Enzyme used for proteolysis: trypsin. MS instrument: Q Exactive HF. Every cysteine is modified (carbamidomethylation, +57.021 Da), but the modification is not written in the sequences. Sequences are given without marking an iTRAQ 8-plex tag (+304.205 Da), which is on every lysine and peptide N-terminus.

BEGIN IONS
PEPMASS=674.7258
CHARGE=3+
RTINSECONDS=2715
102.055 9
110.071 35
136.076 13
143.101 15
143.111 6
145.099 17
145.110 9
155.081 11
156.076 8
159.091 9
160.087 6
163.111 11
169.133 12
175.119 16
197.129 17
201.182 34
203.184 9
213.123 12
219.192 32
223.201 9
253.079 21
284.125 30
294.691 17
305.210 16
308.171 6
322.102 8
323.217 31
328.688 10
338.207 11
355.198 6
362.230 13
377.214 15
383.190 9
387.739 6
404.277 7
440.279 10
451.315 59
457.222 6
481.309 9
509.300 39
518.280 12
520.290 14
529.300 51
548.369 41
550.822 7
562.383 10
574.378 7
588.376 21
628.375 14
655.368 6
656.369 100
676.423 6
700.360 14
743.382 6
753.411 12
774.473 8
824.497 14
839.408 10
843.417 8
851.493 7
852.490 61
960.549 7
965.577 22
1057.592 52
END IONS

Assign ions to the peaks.
102.06 (E immonium), 110.07 (H immonium), 155.08 (internal PG), 169.13 (internal PV-CO), 197.13 (internal PV), 284.13 (internal PGE), 294.69 (y2^2), 305.21 (whole tag), 338.21 (y3^2), 362.23 (b1), 383.19 (internal PGEV), 387.74 (y4^2), 451.32 (y1), 481.31 (a2), 509.30 (b2), 520.29 (y7-H2O^2), 529.30 (y7^2), 588.38 (y2), 628.38 (a3), 656.37 (b3), 774.47 (y4), 824.50 (a5), 852.49 (b5), 960.55 (y6), 965.58 (b6), 1057.59 (y7)

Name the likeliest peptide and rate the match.
GFFPVIPGEVSHK [99%]

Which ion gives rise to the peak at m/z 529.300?
m/z 529.300 is y7^2: the last 7 residues (PGEVSHK), charge 2+.